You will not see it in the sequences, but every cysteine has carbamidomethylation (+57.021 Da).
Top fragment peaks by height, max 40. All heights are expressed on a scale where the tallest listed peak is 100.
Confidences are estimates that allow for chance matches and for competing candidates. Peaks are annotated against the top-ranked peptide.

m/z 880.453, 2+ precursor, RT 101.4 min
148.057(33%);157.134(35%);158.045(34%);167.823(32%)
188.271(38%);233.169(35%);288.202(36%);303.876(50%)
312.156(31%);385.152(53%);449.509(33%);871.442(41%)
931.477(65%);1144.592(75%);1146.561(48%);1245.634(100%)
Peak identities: y2 at 288.202, y8 at 931.477, y10 at 1144.592, y11 at 1245.634, b3-NH3 at 385.152, parent-H2O++ at 871.442
Proposed sequence: QCLITNVESQLGEIR (likely, 70%)

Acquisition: Recorded for this sample: strain: C57BL/6J; material: feces; treatment: 20% casein protein diet. The proteins were cleaved with trypsin. The instrument was Q Exactive HF, and the fragmentation method was HCD.